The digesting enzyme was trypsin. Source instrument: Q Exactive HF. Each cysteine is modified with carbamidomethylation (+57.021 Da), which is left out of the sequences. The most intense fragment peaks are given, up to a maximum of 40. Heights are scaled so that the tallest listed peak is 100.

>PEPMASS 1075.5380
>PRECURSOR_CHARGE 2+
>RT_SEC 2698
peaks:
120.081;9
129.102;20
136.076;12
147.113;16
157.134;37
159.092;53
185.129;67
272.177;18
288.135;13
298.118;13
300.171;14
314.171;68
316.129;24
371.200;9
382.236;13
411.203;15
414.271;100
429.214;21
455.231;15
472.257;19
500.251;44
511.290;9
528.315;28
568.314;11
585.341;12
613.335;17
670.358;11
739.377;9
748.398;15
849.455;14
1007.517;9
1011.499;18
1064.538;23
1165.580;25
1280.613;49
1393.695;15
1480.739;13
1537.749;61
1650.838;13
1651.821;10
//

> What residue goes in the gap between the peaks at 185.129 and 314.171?
The separation is 129.042, consistent with glutamate (E) at residue mass 129.043.

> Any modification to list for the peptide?
The answer is no.

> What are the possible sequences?
  ALEWLGSIDTGGTTGYNPGLK, 99%

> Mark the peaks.
129.102: y1-H2O; 136.076: imm Y; 147.113: y1; 157.134: a2; 159.092: imm W; 185.129: b2; 272.177: internal WL-CO; 288.135: internal EW-CO; 298.118: internal EW-H2O; 300.171: internal WL; 314.171: b3; 316.129: internal EW; 411.203: internal LEW-H2O; 414.271: y4; 429.214: internal LEW; 472.257: a4; 500.251: b4; 511.290: y5-NH3; 528.315: y5; 585.341: a5; 613.335: b5; 670.358: b6; 739.377: b7-H2O; 748.398: y7; 849.455: y8; 1007.517: y10; 1064.538: y11; 1165.580: y12; 1280.613: y13; 1393.695: y14; 1480.739: y15; 1537.749: y16; 1650.838: y17